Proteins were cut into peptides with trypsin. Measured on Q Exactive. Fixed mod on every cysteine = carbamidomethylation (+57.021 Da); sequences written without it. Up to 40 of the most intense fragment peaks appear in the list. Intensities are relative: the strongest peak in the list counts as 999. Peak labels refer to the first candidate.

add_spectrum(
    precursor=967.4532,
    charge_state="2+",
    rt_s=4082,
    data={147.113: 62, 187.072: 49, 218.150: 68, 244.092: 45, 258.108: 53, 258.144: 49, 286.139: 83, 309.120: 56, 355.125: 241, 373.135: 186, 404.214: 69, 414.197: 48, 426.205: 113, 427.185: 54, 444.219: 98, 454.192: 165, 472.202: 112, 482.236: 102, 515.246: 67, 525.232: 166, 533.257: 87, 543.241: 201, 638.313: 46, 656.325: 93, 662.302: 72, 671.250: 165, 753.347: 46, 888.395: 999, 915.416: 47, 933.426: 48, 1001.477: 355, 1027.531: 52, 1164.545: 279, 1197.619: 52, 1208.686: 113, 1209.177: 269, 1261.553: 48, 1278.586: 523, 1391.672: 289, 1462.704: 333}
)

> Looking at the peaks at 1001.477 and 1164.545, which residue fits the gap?
Peak-to-peak difference 163.068; matches tyrosine (Y), residue mass 163.063.

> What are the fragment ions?
147.113 = y1 | 218.150 = y2 | 404.214 = y4 | 533.257 = y5 | 662.302 = y6 | 888.395 = y8 | 1001.477 = y9 | 1164.545 = y10 | 1278.586 = y11 | 1391.672 = y12 | 1462.704 = y13 | 187.072 = b2 | 258.108 = b3 | 373.135 = b4 | 472.202 = b5 | 543.241 = b6 | 656.325 = b7 | 933.426 = b9 | 515.246 = y5-H2O | 1261.553 = y11-NH3 | 355.125 = b4-H2O | 454.192 = b5-H2O | 525.232 = b6-H2O | 638.313 = b7-H2O | 753.347 = b8-NH3 | 915.416 = b9-H2O | 244.092 = int(GAD) | 286.139 = int(ADV) | 671.250 = int(PEEEAD)

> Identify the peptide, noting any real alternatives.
{"EGADVAINYLPEEEADAK": "99%"}